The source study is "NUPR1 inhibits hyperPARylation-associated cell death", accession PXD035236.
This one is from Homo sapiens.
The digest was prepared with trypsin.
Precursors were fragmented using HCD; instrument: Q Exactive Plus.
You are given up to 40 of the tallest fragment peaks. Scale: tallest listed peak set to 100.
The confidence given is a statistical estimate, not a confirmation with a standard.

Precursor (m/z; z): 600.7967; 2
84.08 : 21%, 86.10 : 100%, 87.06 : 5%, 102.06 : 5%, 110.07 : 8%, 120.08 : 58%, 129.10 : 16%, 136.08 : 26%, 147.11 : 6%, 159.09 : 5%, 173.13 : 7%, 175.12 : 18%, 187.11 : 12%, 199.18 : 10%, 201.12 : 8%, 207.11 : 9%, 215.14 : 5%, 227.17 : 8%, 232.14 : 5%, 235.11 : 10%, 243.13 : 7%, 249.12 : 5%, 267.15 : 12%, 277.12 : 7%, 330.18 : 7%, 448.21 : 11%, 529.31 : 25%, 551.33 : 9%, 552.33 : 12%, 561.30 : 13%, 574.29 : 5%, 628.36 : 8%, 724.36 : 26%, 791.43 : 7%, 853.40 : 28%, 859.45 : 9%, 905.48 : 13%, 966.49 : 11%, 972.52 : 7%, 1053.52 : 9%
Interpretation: FSIEYLSEGR
Assignment confidence: high
Molecular formula: C54H81N13O18
Theoretical neutral mass: 1199.5823 Da
Mass error: -2.8 ppm
Matched intensity: 63%
Cleavages seen: 8 of 9
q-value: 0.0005
From protein: GAS2-like protein 3 (GAS2L3, Q86XJ1)
Position in protein: 232-241
Species: Homo sapiens
Residues the ladder does not order: S7-E8
Identified fragments:
y1 +R 175.12
y2 +G 232.14
y4 +SE 448.21
y5 +L 561.30
y6 +Y 724.36
y7 +E 853.40
y8 +I 966.49
y9 +S 1053.52
b2 +FS 235.11
b3-H2O 330.18
a2 207.11
int SI-CO 173.13
int SI 201.12
int IE-CO 215.14
int IE 243.13
L/I immonium 86.10
E immonium 102.06
F immonium 120.08
Y immonium 136.08